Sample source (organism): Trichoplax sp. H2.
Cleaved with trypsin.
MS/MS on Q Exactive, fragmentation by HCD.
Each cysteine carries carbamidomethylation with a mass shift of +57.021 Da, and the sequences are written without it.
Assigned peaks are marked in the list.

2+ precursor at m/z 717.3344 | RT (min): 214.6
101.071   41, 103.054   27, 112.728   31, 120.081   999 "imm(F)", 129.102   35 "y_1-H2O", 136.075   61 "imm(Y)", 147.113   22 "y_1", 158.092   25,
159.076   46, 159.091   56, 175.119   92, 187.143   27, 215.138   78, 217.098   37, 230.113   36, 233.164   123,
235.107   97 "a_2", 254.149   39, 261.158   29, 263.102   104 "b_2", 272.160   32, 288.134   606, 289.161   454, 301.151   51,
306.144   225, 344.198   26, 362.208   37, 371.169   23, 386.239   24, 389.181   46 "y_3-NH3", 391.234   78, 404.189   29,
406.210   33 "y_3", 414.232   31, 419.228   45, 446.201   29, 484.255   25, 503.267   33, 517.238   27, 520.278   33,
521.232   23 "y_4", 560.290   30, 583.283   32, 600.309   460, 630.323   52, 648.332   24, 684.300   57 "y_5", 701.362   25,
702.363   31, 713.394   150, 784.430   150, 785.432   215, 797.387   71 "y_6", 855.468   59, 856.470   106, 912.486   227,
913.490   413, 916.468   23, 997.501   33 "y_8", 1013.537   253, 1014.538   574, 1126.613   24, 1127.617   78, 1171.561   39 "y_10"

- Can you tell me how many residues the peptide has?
  Peptide length = 12 residues.

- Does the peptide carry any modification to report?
  Nope.

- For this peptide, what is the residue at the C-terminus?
  It is lysine (K).

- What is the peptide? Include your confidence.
  FDSSSIIYDVCK
P(correct): 99%
Alternatives: none
Probable co-eluting peptide: ASFITGAALPVDGGR/2 at m/z 716.38, with b_2 at 159.076 | y_1 at 175.119 | y_3 at 289.161 | b_3 at 306.144 | y_4 at 404.189 | b_4 at 419.228 | b_5 at 520.278 | y_6 at 600.309 | b_7 at 648.332 | y_7 at 713.394 | y_8 at 784.430 | y_9 at 855.468 | y_10 at 912.486 | y_11 at 1013.537 | y_12 at 1126.613